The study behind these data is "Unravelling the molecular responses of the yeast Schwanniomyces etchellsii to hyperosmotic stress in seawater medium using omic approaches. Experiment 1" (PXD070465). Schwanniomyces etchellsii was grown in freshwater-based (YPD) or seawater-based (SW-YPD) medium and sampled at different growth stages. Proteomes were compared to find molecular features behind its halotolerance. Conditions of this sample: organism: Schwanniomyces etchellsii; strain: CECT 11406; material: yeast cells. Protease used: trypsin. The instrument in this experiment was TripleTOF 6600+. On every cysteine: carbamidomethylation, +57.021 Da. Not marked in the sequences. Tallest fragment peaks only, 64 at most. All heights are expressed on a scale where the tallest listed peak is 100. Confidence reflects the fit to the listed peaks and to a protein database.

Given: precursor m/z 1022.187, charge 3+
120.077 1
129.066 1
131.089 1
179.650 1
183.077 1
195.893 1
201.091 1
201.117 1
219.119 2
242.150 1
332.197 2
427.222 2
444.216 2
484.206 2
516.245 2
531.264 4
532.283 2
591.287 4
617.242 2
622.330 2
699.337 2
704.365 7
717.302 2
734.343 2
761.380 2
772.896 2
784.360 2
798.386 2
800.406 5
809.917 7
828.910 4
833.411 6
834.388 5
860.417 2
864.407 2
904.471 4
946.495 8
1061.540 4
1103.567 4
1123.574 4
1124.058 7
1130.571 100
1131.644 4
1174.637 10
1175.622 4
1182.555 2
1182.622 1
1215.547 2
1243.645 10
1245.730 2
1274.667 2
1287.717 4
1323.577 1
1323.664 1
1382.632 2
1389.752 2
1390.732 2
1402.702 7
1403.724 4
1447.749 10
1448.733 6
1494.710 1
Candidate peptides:
  KAQYDQVLDILDNTGFIPESLIESEAR (prob. 0.90)
Formula: C135H214N34O47
Monoisotopic mass: 3063.5401 Da
Intensity explained: 60%
Cleavages seen: 12 of 26
Residues whose order the peaks leave open: K1-Q6, N13-T14, P18-E19, S20-L21, I22-R27
Peak labels:
120.077 1 ?
129.066 1 ?
131.089 1 ?
179.650 1 ?
183.077 1 ?
195.893 1 ?
201.091 1 ?
201.117 1 ?
219.119 2 ?
242.150 1 ?
332.197 2 ?
427.222 2 ?
444.216 2 y4-H2O
484.206 2 ?
516.245 2 ?
531.264 4 b9 2+
532.283 2 ?
591.287 4 ?
617.242 2 ?
622.330 2 y11 2+
699.337 2 ?
704.365 7 y6
717.302 2 ?
734.343 2 b6
761.380 2 ?
772.896 2 ?
784.360 2 ?
798.386 2 ?
800.406 5 y7-NH3
809.917 7 ?
828.910 4 b15-H2O 2+
833.411 6 b7
834.388 5 ?
860.417 2 ?
864.407 2 ?
904.471 4 y8
946.495 8 b8
1061.540 4 b9
1103.567 4 ?
1123.574 4 ?
1124.058 7 ?
1130.571 100 y10
1131.644 4 ?
1174.637 10 ?
1175.622 4 ?
1182.555 2 ?
1182.622 1 ?
1215.547 2 ?
1243.645 10 y11
1245.730 2 ?
1274.667 2 ?
1287.717 4 b11
1323.577 1 ?
1323.664 1 ?
1382.632 2 ?
1389.752 2 ?
1390.732 2 y12
1402.702 7 b12
1403.724 4 ?
1447.749 10 y13
1448.733 6 ?
1494.710 1 ?